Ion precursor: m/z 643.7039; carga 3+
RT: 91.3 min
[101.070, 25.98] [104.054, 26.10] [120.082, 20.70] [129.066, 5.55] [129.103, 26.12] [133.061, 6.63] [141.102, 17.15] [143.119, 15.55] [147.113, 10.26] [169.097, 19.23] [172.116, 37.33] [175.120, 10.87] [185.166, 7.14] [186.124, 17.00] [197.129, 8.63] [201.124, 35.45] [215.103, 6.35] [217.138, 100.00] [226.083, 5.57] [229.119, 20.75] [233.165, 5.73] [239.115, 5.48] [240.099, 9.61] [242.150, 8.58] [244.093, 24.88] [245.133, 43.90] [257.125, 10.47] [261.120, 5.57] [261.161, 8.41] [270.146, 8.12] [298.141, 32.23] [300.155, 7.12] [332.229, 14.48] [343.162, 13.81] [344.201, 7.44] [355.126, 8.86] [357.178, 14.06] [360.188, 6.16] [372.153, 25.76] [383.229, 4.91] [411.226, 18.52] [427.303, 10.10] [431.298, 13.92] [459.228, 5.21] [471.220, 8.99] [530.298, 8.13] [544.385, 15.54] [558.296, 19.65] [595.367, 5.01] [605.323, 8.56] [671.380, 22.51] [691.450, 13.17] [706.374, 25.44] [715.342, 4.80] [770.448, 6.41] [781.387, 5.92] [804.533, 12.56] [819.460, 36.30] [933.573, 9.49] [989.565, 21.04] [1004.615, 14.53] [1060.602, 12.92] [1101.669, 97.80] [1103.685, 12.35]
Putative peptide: MLVDQQIPAELFLVGKK (firm)
Modifications: none; Calculated mass: 1928.0805 Da; Matched intensity: 55%; Protein match: Phosphate acetyltransferase (HMPREF9195_00377, A0AA87NUD3); Protein positions: 34-50; Neutral mass: 1928.090 Da; Order taken from the database: M1-L2, G15-K16
Assignments: 217.138 -> a2, 1101.669 -> y10, 245.133 -> b2, 298.141 -> internal-PAE, 129.103 -> y1-18, 104.054 -> Imm-M, 101.070 -> Imm-Q, 372.153 -> internal-DQQ, 671.380 -> internal-PAELFL, 120.082 -> Imm-F, 558.296 -> internal-PAELF, 411.226 -> internal-IPAE, 544.385 -> y5, 1004.615 -> y9, 332.229 -> y3, 431.298 -> y4, 343.162 -> internal-VDQ, 691.450 -> y6, 804.533 -> y7, 147.113 -> y1, 933.573 -> y8, 471.220 -> internal-VDQQ, 344.201 -> b3, 459.228 -> b4, 715.342 -> b6

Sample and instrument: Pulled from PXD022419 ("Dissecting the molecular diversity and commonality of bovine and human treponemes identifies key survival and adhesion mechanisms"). Recorded for this sample: organism: Treponema sp. T19; material: cell pellet. The proteins were cleaved with trypsin. The instrument in this experiment was Q Exactive.